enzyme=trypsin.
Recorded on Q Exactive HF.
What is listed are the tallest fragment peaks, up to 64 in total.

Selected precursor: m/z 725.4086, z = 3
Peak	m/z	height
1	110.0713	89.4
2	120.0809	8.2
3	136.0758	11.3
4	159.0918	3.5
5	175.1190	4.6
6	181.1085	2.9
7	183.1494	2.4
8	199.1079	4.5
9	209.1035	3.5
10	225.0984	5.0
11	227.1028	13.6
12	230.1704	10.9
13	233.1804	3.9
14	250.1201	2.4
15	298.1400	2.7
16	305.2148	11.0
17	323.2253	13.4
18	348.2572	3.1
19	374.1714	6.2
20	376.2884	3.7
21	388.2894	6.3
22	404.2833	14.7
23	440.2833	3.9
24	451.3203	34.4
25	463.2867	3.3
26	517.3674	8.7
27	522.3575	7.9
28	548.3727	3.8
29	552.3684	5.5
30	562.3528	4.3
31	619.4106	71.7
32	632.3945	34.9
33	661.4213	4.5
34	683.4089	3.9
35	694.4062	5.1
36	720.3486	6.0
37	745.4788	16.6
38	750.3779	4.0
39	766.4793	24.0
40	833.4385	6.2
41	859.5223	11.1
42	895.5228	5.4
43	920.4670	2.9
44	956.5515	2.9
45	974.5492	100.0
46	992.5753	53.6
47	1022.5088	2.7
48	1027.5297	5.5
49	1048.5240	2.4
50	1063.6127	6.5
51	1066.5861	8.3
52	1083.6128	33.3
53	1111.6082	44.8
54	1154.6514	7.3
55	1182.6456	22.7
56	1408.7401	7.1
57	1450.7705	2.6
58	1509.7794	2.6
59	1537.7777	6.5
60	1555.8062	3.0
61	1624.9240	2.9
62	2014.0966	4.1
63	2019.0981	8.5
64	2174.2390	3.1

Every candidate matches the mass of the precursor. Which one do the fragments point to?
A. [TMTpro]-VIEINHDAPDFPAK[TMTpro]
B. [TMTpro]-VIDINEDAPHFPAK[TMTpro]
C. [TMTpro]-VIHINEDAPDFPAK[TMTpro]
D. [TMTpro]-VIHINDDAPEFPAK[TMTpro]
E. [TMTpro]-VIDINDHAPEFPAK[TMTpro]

Answer: E, [TMTpro]-VIDINDHAPEFPAK[TMTpro]. Totals of matched b and y ions: 8 for A, 11 for B, 8 for C, 13 for D and 17 for E.

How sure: confident
Interpreted peaks: 974.5492 b(6); 110.0713 imm(H); 619.4106 y(3); 992.5753 y(6); 1111.6082 b(7); 632.3945 b(3); 451.3203 y(1); 1083.6128 a(7); 766.4793 y(4); 1182.6456 b(8); 745.4788 b(4); 404.2833 b(1); 227.1028 internal PE; 859.5223 b(5); 305.2148 intact tag; 517.3674 b(2); 120.0809 imm(F); 522.3575 y(2); 1154.6514 a(8); 1408.7401 b(10); 1063.6127 y(7); 374.1714 internal PEF; 895.5228 y(5); 199.1079 internal PE-CO; 376.2884 a(1); 209.1035 internal HA; 1555.8062 b(11); 181.1085 internal HA-CO; 298.1400 internal APE